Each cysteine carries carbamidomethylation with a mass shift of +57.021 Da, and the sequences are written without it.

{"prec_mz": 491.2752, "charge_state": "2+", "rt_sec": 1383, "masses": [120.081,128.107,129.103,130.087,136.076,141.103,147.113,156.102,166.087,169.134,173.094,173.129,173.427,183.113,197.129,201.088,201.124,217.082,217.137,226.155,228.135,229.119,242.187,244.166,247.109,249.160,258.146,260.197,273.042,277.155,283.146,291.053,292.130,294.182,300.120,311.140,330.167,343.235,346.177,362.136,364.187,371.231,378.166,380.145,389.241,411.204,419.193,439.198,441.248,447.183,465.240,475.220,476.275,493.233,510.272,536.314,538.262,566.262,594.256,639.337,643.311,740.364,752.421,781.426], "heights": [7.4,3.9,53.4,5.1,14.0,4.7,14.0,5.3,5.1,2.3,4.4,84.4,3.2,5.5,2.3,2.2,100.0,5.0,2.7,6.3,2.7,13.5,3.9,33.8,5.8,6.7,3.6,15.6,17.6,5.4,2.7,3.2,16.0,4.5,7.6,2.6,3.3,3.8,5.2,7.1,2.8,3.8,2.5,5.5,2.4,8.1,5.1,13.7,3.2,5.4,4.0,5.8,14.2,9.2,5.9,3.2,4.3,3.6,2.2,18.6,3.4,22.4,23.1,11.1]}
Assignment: SIGAYFVPK (prob. 80%) / DILYSEIK isolated at M+1 (prob. 5%) / anything else (prob. 15%)
Observed mass: 980.536 Da
Labelled peaks for the leading candidate: 120.081 is immonium F | 129.103 is y1-H2O | 130.087 is y1-NH3 | 136.076 is immonium Y | 147.113 is y1 | 169.134 is internal VP-CO | 173.129 is a2 | 183.113 is b2-H2O | 197.129 is internal VP | 201.124 is b2 | 226.155 is y2-H2O | 244.166 is y2 | 258.146 is b3 | 283.146 is internal YF-CO | 292.130 is internal GAY | 311.140 is internal YF | 343.235 is y3 | 439.198 is internal GAYF | 781.426 is y7

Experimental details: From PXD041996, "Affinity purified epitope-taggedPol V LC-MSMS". Species sampled: Arabidopsis thaliana. Sample conditions: strain: T87 cell line; material: cultured cells; genotype: stably expressing 3xFLAG-10xHis-NRPE1 and GFP; extract: anti-FLAG affinity purified Pol V complex; medium: JPL3 medium. Cleaved with trypsin. Measured on Q Exactive (HCD).